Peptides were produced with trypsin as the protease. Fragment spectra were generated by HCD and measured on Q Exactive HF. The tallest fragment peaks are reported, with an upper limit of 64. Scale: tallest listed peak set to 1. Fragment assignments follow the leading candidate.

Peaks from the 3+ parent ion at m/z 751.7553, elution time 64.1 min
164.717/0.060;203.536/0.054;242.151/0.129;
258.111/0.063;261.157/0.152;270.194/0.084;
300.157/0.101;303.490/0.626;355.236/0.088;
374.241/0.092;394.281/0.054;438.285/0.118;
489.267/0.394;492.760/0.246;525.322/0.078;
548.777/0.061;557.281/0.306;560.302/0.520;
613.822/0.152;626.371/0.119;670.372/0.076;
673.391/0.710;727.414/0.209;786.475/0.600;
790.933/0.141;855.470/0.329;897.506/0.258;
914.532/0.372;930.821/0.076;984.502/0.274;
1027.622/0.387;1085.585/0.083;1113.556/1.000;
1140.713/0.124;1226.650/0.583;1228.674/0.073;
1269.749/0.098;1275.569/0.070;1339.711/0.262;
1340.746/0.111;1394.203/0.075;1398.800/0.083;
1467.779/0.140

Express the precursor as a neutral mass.
Applying (m/z − 1.00728) × 3 yields 2252.244 Da.

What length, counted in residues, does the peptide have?
It has 20 residues.

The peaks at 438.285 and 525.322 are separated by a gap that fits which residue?
Peak-to-peak difference 87.037; matches serine (S), residue mass 87.032.

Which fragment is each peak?
y2 +NK 261.157
y3 +L 374.241
y4 +D 489.267
y5 +A 560.302
y6 +I 673.391
y7 +L 786.475
y8 +Q 914.532
y9 +L 1027.622
y10 +L 1140.713
y11 +E 1269.749
y12 +E 1398.800
b2 +RL 270.194
b4 +PA 438.285
b5 +S 525.322
b6 +T 626.371
b7 +T 727.414
b8 +Q 855.470
b9 +E 984.502
b9^2 492.760
b10 +E 1113.556
b10^2 557.281
b11 +L 1226.650
b11^2 613.822
b12 +L 1339.711
b12^2 670.372
b13 +Q 1467.779
b14^2 +L 790.933
y8-17 897.506
b10-17^2 548.777
internal LQ 242.151
internal QE 258.111
internal IAD 300.157
internal LLQ 355.236

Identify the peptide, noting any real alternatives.
RLPASTTQEELLQLIADLNK
Certainty: confident

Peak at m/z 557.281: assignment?
m/z: 557.281 | Ion: b10^2 | Description: the first 10 residues (RLPASTTQEE), charge 2+

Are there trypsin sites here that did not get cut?
The missed-cleavage count is 1, with no cut after R1.